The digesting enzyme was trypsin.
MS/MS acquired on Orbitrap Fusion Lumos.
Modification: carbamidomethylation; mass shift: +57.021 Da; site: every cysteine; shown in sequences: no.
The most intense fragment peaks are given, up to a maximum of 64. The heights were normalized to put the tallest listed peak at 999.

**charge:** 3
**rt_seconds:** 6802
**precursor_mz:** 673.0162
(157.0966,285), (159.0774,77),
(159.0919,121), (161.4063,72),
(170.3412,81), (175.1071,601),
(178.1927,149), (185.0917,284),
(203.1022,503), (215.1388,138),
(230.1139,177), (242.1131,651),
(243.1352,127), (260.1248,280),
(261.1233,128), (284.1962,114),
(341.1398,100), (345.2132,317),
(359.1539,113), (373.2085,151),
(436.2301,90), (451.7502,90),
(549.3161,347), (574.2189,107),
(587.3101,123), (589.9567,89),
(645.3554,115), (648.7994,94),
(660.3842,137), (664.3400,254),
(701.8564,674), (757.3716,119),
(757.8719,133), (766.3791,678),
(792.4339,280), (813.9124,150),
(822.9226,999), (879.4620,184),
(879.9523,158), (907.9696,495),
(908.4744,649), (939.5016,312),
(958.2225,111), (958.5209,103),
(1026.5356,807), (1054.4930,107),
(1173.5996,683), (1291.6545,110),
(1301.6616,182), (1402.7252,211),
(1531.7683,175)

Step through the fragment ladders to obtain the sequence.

At charge 3+, a precursor m/z of 673.0162 gives a neutral mass of 2016.027 Da.

Take water plus a proton (19.018) as the start and read the y series from the C-terminus:
y ion 436.2301: +417.2123 = a gap, left open
y ion 549.3161: +113.0860 = L/I
y ion 664.3400: +115.0239 = D
y ion 792.4339: +128.0939 = K
y ion 939.5016: +147.0677 = F
y ion 1026.5356: +87.0340 = S
y ion 1173.5996: +147.0640 = F
y ion 1301.6616: +128.0620 = Q
y ion 1531.7683: +230.1067 = perhaps E + T, or M + V (order unknown)
Spacing between the final y ion and MH+: 485.27 = a gap, left open

b series, reading in from the N-terminus, initial value a proton (1.007):
b2 203.1022: +202.0949 = perhaps A + M, or T + T (order unknown)
b3 260.1248: +57.0226 = G
b4 373.2085: +113.0837 = L/I

b 373.2085 plus y 1531.7683 differs from the neutral mass plus two protons by 113.06 = L/I

Partial sequence: [gap 202.0949]GLL[gap 230.1067]QFSFKDL[gap 417.2123]. I and L are not distinguished.

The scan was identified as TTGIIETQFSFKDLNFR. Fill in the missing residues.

202.0949: TT, 202.095 by calculation
230.1067: ET, 230.090 by calculation
417.2123: NFR, 417.212 by calculation
Whole peptide: calculated 2016.032 Da, measured 2016.027.

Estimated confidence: very high
Marked peaks:
822.9226	y13 2+
1026.5356	y8
1173.5996	y9
766.3791	y12 2+
701.8564	y11 2+
242.1131	b3-H2O
908.4744	y15 2+ M+1
175.1071	a2
203.1022	b2
907.9696	y15 2+
549.3161	y4
345.2132	a4
939.5016	y7
185.0917	b2-H2O
260.1248	b3
792.4339	y6
664.3400	y5
879.4620	y14 2+
1301.6616	y10
230.1139	internal TQ
1531.7683	y12
373.2085	b4
813.9124	y13-H2O 2+
215.1388	internal IE-CO
757.8719	y12-NH3 2+
243.1352	internal IE
587.3101	y9 2+
757.3716	y12-H2O 2+
284.1962	internal GII
359.1539	internal ETQ
436.2301	y3
159.0774	internal TG